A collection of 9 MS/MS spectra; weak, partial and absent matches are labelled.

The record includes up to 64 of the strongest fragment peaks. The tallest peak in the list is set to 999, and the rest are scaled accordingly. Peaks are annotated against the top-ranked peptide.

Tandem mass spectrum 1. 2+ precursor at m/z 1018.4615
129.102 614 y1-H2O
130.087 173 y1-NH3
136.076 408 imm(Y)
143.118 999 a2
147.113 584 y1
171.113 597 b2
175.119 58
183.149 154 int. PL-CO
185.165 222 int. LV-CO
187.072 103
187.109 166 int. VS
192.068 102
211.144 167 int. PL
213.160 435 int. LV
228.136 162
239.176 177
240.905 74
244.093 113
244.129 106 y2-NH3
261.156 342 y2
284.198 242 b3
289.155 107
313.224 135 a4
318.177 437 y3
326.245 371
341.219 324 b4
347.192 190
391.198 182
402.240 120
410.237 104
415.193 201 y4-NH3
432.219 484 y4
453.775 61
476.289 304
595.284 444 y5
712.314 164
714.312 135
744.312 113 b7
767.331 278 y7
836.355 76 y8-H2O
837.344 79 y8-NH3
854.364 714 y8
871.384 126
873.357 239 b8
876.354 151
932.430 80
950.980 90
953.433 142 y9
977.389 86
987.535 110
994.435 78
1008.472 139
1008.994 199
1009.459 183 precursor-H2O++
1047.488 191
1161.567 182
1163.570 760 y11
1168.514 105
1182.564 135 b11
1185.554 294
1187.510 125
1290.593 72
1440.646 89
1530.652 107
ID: GILGYSEEPLVSGDYNGNK, carrying an aluminium ion in place of three protons (+23.958 Da) at an undetermined site
P(correct): 90%

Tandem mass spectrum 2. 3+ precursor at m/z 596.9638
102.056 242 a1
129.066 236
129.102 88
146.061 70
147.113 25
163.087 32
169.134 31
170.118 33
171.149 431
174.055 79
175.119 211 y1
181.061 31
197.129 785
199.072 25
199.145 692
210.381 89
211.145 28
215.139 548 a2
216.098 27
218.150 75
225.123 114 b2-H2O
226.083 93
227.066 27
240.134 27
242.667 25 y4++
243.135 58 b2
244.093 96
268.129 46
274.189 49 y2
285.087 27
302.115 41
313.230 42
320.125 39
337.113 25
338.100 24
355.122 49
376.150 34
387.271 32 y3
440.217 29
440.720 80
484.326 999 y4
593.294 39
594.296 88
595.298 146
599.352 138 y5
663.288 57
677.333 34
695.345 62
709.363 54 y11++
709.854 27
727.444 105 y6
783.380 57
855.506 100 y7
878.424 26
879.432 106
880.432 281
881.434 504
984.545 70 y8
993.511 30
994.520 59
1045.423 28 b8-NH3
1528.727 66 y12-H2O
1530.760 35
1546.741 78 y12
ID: EIENEW[Trp->Kynurenin]EQKDPLVR
P(correct): 85%

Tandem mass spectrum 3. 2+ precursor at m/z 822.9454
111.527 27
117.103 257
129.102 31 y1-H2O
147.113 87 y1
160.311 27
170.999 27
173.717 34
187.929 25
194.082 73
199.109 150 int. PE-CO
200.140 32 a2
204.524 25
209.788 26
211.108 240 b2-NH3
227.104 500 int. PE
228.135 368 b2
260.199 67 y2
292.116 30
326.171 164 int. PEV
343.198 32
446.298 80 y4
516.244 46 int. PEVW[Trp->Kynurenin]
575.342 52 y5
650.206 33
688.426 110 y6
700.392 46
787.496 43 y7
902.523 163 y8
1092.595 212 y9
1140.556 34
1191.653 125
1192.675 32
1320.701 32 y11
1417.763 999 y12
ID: VQPEVW[Trp->Kynurenin]DVLESVIK
P(correct): 90%

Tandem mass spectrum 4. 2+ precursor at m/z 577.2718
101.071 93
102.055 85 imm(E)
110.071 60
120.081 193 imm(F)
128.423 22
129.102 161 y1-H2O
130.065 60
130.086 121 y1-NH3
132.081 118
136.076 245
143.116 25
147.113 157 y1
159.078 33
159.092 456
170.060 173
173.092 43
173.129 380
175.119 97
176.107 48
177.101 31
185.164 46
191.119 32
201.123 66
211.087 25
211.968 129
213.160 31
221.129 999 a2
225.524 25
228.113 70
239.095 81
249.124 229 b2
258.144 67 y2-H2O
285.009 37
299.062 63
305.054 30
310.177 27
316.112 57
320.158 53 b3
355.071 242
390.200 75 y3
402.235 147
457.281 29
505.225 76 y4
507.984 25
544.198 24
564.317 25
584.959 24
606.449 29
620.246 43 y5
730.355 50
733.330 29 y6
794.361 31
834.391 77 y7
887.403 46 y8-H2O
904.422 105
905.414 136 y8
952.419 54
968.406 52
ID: TFATLDN[Deamidated]NEK
P(correct): 95%

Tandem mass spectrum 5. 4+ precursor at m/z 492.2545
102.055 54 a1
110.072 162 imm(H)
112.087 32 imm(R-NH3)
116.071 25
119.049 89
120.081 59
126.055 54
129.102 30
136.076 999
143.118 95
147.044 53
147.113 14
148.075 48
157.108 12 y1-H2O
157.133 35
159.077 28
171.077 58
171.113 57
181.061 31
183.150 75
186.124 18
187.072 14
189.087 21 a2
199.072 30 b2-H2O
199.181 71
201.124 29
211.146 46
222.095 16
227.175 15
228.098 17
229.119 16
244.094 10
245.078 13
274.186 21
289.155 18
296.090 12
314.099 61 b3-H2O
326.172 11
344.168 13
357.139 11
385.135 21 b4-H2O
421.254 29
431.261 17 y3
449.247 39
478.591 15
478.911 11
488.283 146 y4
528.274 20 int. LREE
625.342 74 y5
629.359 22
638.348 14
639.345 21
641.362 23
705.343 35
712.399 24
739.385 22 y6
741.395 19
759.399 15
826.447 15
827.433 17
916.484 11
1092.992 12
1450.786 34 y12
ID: ESDAILREEIANHGLE[Methyl]R
P(correct): 35%

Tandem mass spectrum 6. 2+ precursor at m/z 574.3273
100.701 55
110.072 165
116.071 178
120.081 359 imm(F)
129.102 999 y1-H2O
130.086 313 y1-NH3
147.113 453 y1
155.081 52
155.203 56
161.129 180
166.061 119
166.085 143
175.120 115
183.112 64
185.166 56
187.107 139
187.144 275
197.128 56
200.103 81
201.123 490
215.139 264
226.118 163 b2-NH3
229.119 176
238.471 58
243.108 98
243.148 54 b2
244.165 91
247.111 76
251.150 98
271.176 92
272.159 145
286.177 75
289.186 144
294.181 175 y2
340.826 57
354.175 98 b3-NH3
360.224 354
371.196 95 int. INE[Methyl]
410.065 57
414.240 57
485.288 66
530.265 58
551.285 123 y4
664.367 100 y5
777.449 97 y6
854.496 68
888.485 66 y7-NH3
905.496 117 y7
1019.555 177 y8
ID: KNQLINE[Methyl]FK
P(correct): 90%

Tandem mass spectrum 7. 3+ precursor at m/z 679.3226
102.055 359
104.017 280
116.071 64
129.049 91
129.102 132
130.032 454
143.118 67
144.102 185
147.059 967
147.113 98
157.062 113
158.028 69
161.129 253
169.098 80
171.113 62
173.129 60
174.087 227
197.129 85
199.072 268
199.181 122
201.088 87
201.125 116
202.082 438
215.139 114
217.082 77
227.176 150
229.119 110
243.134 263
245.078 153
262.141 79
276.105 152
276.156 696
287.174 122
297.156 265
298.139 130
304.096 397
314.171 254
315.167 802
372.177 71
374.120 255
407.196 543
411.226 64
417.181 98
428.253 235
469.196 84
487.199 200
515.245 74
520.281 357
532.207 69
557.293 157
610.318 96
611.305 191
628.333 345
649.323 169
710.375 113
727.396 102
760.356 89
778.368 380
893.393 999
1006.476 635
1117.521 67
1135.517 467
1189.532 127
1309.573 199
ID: not identified

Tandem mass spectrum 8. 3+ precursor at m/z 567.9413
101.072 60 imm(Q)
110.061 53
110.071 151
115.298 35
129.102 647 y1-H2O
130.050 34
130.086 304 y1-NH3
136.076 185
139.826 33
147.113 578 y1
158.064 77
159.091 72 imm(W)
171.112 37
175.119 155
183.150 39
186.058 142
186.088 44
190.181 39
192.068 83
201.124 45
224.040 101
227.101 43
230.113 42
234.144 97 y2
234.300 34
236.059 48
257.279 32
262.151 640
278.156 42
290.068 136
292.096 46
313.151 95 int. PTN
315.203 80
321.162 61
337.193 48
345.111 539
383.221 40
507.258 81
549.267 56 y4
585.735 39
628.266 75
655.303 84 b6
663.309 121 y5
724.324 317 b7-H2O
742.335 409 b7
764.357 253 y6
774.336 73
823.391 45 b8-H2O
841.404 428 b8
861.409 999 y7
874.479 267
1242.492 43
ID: KPQEN[Deamidated]GSVPTNWESK
P(correct): 90%
Runners-up: KPQ[Deamidated]ENGSVPTNWESK 5%
The doubt is over which residue is modified.

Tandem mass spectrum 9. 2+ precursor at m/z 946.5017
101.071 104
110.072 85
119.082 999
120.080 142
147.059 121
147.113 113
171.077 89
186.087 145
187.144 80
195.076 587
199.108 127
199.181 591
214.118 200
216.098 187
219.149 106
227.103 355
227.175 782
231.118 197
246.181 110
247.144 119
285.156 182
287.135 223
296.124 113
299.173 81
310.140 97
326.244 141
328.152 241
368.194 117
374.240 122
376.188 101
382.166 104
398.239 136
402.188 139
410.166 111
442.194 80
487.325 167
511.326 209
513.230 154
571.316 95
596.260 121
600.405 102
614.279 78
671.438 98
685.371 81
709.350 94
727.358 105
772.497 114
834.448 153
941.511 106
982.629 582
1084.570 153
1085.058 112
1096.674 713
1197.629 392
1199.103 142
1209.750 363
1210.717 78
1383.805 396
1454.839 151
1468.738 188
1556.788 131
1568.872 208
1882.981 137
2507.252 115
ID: no reliable match

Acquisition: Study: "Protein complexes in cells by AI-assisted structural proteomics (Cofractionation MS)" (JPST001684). Source organism: Bacillus subtilis subsp. subtilis str. 168. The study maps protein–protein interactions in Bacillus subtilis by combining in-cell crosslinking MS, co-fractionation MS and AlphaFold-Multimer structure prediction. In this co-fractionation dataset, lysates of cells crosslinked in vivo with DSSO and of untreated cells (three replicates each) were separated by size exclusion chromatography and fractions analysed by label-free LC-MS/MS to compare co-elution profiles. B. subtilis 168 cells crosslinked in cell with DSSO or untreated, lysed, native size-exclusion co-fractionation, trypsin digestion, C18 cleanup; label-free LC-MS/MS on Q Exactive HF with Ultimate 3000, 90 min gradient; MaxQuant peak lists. Proteolytic enzyme: trypsin.